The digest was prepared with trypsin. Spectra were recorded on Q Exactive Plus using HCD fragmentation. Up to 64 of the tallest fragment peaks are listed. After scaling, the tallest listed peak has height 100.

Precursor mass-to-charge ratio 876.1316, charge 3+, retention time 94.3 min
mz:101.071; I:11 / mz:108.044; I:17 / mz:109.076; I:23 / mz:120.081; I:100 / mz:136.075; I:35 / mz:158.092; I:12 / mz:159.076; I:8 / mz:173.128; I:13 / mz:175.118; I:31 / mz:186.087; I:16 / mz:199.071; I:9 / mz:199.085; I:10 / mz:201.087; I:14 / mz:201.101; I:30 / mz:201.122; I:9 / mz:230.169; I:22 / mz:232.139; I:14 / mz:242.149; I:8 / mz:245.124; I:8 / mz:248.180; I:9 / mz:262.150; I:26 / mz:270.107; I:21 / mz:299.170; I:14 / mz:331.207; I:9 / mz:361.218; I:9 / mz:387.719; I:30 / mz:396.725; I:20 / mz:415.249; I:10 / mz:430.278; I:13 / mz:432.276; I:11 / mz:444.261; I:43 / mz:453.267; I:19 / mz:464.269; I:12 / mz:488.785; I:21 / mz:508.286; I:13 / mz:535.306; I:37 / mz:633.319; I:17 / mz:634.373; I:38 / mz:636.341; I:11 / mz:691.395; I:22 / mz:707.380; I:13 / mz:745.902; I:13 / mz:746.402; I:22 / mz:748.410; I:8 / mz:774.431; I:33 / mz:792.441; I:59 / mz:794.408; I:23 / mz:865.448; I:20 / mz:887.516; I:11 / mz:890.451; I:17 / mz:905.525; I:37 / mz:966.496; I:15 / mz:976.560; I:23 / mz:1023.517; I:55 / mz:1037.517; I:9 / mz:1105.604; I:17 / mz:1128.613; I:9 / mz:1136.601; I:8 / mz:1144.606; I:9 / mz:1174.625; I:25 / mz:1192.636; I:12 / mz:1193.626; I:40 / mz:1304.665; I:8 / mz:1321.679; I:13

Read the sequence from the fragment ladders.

The neutral mass calculated from the precursor m/z 876.1316 and charge 3+ is 2625.373 Da.

y series, reading in from the C-terminus, initial value water plus a proton (19.018):
y1 175.118: +156.100 = R
y2 262.150: +87.032 = S
y3 361.218: +99.068 = V
y4 508.286: +147.068 = F
y5 636.341: +128.055 = Q
y6 707.380: +71.039 = A
y7 794.408: +87.028 = S
y8 865.448: +71.040 = A
y9 966.496: +101.048 = T
y10 1023.517: +57.021 = G
y11 1136.601: +113.084 = L/I
y12 1193.626: +57.025 = G
y13 1321.679: +128.053 = Q
Last y -> MH+ (whole peptide): 1304.70 = a gap that this step does not resolve

Reading the b ions from the N-terminus, with a proton (1.007) as the start:
b2 464.269: +463.262 = a gap that fits A + Y, or F + S, or H + P, after taking off the terminal +229.16 (order open)
b3 535.306: +71.037 = A
b4 634.373: +99.067 = V
b5 691.395: +57.022 = G
b6 792.441: +101.046 = T
b7 905.525: +113.084 = L/I
b8 976.560: +71.035 = A
b9 1105.604: +129.044 = E
b10 1192.636: +87.032 = S

From b 1192.636, y 1321.679 and the neutral mass: 113.07 = L/I

So far the sequence reads <463.262>AVGTLAESLQGLGTASAQFVSR, with masses in place of the unread parts. Any L could be I.

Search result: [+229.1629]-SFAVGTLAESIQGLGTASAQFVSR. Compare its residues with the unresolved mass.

[+229.1629]-SF weighs 463.263, for the gap of 463.262.
Its calculated mass is 2625.397 Da, and the precursor gives 2625.373.

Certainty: confident, 99%
Matched peaks: imm(Q) = 101.071; imm(F) = 120.081; y1-NH3+ = 158.092; int(GT) = 159.076; int(SI-CO) = 173.128; y1+ = 175.118; int(QG) = 186.087; int(AE) = 201.087; int(SI) = 201.122; cleaved tag = 230.169; int(IQ) = 242.149; y2-NH3+ = 245.124; y2+ = 262.150; int(IQG) = 299.170; y3+ = 361.218; b2+ = 464.269; y4+ = 508.286; b3+ = 535.306; b4+ = 634.373; y5+ = 636.341; b5+ = 691.395; y6+ = 707.380; b6-H2O+ = 774.431; b6+ = 792.441; y7+ = 794.408; y8+ = 865.448; b7-H2O+ = 887.516; b7+ = 905.525; y9+ = 966.496; b8+ = 976.560; y10+ = 1023.517; b9+ = 1105.604; y11+ = 1136.601; b10-H2O+ = 1174.625; b10+ = 1192.636; y12+ = 1193.626; y13-NH3+ = 1304.665; y13+ = 1321.679